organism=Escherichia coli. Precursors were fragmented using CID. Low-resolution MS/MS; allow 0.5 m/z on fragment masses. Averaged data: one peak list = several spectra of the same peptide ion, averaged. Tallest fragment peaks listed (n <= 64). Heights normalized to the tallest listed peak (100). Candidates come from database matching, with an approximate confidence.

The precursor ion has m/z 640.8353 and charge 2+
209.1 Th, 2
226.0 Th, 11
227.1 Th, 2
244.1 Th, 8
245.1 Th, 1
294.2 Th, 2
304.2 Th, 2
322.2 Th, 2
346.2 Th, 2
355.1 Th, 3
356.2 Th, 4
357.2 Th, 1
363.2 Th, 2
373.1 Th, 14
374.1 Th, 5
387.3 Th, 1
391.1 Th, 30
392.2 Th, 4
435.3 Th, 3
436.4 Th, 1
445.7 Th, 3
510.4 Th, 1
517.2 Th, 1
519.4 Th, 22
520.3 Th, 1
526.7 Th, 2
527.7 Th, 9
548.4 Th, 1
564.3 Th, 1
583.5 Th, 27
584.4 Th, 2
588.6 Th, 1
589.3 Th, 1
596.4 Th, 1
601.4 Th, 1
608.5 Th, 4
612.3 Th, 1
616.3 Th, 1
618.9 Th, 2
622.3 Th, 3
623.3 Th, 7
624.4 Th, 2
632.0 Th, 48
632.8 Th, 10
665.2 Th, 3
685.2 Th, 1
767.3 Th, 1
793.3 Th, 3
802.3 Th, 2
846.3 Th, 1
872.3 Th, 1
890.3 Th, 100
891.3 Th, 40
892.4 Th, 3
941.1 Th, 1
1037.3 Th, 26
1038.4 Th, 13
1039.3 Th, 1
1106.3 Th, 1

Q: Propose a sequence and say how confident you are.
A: DKFPQTELFR (prob. 0.99)

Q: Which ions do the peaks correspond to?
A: 226.0 -> b2-H2O; 244.1 -> b2; 363.2 -> a3; 373.1 -> b3-H2O; 391.1 -> b3; 392.2 -> b3 M+1; 435.3 -> y3; 436.4 -> y3 M+1; 445.7 -> y7++; 519.4 -> y8++; 583.5 -> y9++; 632.0 -> precursor-H2O++; 665.2 -> y5; 793.3 -> y6; 890.3 -> y7; 891.3 -> y7 M+1; 1037.3 -> y8; 1038.4 -> y8 M+1

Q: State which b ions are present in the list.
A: b2 and b3.

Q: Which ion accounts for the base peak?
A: The signal at m/z 890.3 corresponds to y7, namely the last 7 residues (PQTELFR), charge 1+.